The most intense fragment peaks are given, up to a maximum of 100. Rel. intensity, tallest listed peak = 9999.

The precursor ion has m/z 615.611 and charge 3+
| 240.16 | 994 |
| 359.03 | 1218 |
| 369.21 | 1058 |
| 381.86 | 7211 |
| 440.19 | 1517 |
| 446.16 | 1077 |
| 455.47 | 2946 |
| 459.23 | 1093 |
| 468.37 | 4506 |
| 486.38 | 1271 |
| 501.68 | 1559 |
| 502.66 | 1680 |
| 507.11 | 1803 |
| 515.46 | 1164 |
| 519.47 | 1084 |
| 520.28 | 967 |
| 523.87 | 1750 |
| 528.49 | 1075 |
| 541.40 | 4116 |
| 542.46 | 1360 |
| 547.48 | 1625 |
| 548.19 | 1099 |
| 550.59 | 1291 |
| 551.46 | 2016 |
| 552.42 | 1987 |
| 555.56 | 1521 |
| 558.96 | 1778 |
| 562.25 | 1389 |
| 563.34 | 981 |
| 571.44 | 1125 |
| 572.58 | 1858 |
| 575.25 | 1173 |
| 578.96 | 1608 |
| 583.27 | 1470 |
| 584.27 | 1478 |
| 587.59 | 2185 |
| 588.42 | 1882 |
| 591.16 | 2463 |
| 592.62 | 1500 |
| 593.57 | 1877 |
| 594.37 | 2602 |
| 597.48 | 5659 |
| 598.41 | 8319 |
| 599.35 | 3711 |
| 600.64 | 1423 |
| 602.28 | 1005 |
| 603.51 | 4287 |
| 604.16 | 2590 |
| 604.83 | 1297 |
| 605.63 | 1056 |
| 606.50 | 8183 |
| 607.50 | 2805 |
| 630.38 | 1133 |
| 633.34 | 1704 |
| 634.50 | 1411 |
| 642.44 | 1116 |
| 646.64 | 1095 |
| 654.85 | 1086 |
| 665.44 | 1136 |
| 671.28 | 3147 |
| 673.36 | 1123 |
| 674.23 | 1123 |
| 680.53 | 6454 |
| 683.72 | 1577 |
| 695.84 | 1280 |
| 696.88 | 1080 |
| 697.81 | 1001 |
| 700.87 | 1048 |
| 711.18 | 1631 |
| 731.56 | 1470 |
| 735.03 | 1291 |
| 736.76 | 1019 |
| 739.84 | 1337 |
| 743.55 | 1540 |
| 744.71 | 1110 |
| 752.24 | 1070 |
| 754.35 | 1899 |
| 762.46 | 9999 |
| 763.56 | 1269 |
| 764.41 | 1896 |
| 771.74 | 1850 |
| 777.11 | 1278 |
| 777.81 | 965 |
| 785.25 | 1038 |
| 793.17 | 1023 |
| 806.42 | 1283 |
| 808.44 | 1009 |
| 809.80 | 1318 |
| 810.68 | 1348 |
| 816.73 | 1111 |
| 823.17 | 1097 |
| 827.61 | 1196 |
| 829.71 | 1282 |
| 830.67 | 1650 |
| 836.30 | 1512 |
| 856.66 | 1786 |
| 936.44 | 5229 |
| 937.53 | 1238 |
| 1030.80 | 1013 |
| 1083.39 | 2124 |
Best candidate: EQEVFMGDFPLM[Oxidation]TER (secure)
PTMs: oxidation on M12 | Calculated monoisotopic mass: 1843.8121 Da | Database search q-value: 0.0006 | From protein: DNA-directed RNA polymerase subunit beta (rpoB, Q18CF1) | Taxon: Clostridioides difficile
Assignments: 665.44 (y5) | 762.46 (y6) | 381.86 (y6(2+)) | 455.47 (y7(2+)) | 541.40 (y9(2+)) | 680.53 (y11(2+)) | 486.38 (b4) | 633.34 (b5) | 764.41 (b6) | 936.44 (b8) | 240.16 (b2-H2O) | 369.21 (b3-H2O) | 468.37 (b4-H2O or b8(2+)) | 763.56 (y6 13C) | 937.53 (b8 13C)

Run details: The specimen is from Clostridioides difficile 050-P50-2011. Experimental condition: material: cells (cytoplasmic proteome); genotype: wild type; treatment: low iron; dose: 0.2 µM iron; time: exponential growth phase; medium: Clostridium difficile minimal medium (CDMM). The protease used was trypsin. Fragmentation: CID; instrument: LTQ Orbitrap Elite. Fragment tolerance: 0.5 m/z.